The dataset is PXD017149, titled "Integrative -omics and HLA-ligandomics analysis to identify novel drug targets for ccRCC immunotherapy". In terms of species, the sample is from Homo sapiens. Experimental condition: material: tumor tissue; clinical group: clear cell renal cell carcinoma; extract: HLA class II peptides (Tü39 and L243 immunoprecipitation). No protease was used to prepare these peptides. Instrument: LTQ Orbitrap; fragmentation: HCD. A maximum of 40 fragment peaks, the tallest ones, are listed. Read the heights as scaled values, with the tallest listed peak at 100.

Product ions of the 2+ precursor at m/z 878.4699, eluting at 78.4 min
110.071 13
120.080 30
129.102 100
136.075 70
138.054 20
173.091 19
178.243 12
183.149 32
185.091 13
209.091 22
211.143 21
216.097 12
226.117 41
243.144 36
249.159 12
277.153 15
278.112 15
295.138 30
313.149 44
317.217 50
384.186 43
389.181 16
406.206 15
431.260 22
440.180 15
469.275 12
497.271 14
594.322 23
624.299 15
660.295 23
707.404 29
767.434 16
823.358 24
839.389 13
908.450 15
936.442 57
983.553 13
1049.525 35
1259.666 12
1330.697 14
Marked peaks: y3 +KGI = 317.217, y4 +N = 431.260, y5 +Y = 594.322, y6 +L = 707.404, y8 +YI = 983.553, y10 +FE = 1259.666, y11 +A = 1330.697, b2 +LP = 211.143, b5 +SQA = 497.271, b8 +FEY = 936.442, b9 +I = 1049.525, a2 = 183.149, a5 = 469.275, a8 = 908.450, internal-PS = 185.091, internal-SQ = 216.097, internal-NK = 243.144, internal-YI-CO = 249.159, internal-YI = 277.153, internal-YN = 278.112, internal-PSQ-H2O = 295.138, internal-PSQ = 313.149, internal-PSQA = 384.186, internal-YNK = 406.206, internal-FEY = 440.180, internal-PSQAFE = 660.295, imm F = 120.080, imm Y = 136.075
Possible sequences: {"LPSQAFEYILYNKGI": "99%"}
Mods: none
Formula: C84H126N18O23
Mass error: +0.5 ppm
Backbone bonds with an ion: 9 of 14
Organism: Homo sapiens
Precursor neutral mass: 1754.925 Da
Order not fixed by the main ion series: L1-P2, S3-Q4, F6-E7, K13-I15